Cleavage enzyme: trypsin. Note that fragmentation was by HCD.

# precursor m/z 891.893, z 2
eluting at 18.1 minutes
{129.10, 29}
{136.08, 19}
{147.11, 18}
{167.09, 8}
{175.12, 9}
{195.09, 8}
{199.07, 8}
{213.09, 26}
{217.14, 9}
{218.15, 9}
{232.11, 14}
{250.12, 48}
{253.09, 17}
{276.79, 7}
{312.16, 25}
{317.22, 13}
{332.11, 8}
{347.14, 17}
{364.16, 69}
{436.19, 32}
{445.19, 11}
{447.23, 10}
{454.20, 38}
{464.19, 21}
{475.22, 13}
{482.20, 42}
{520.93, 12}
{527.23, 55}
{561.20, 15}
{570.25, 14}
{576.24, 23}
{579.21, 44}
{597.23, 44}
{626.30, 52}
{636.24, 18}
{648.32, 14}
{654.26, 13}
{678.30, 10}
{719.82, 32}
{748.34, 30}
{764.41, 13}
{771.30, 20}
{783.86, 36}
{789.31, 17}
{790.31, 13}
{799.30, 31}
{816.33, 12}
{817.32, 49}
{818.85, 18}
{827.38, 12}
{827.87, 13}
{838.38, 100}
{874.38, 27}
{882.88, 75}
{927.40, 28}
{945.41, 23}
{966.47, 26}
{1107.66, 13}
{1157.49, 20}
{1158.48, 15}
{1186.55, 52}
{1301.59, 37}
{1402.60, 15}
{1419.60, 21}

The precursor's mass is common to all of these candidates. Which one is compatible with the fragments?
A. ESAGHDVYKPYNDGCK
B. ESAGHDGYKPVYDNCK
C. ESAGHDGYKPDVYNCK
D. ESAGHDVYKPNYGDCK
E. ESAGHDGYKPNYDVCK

Choice C, ESAGHDGYKPDVYNCK. Matching the b and y ions to the spectrum gives 11 for A, 18 for B, 21 for C, 11 for D and 16 for E.

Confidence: 99%
Fragment assignments: y1 = 147.11 | y2 = 250.12 | y3 = 364.16 | y4 = 527.23 | y5 = 626.30 | y7 = 838.38 | y8 = 966.47 | y10 = 1186.55 | y11 = 1301.59 | y12^2+ = 719.82 | y13^2+ = 748.34 | y14^2+ = 783.86 | y15^2+ = 827.38 | b5 = 482.20 | b6 = 597.23 | b7 = 654.26 | b8 = 817.32 | b9 = 945.41 | b11 = 1157.49 | b13 = 1419.60 | b15^2+ = 818.85 | y1-18 = 129.10 | y2-18 = 232.11 | y3-17 = 347.14 | y8-17^2+ = 475.22 | b2-18 = 199.07 | b5-18 = 464.19 | b6-18 = 579.21 | b7-18 = 636.24 | b8-18 = 799.30 | b9-18 = 927.40 | b11-18^2+ = 570.25 | b13-17 = 1402.60 | a5 = 454.20 | a8 = 789.31 | parent-18^2+ = 882.88 | int(GH-28) = 167.09 | int(GH) = 195.09 | int(PD) = 213.09 | int(HD) = 253.09 | int(PDV) = 312.16 | imm. Y = 136.08